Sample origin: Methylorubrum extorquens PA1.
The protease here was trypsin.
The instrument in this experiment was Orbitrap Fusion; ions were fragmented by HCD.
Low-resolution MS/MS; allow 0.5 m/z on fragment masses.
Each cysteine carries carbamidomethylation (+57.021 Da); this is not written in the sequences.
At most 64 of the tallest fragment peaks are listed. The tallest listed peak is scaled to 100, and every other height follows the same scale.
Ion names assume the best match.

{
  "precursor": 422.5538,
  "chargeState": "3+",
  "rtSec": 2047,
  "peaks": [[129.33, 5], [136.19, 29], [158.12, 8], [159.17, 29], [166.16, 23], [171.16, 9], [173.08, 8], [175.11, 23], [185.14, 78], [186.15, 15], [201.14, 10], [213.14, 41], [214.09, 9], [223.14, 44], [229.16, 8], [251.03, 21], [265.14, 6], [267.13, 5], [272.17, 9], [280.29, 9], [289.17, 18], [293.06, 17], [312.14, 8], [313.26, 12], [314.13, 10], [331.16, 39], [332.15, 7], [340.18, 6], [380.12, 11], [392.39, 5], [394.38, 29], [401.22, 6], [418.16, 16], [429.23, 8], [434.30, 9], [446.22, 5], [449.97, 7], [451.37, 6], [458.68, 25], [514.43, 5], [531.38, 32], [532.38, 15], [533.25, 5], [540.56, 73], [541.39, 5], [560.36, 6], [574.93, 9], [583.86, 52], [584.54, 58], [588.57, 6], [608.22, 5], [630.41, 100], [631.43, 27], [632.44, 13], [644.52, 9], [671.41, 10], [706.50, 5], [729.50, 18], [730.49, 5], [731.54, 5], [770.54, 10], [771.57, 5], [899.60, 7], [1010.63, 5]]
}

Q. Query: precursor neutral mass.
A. The calculation (m/z − 1.00728) × 3 returns 1264.640 Da.

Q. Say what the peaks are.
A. 175.11 = y1; 331.16 = y2; 166.16 = y2^2; 446.22 = y3; 280.29 = y4^2; 394.38 = y6^2; 458.68 = y7^2; 540.56 = y8^2; 583.86 = y9^2; 158.12 = y1-NH3; 313.26 = y2-H2O; 429.23 = y3-NH3; 531.38 = y8-H2O^2; 574.93 = y9-H2O^2; 560.36 = b5-H2O; 159.17 = a2; 136.19 = Imm-Y

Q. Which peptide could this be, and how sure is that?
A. VSYEVEIDRR
Posterior probability: 99%

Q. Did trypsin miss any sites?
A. The count is 1, after R9.

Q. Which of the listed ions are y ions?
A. y1, y2, y3, y4, y6, y7, y8 and y9.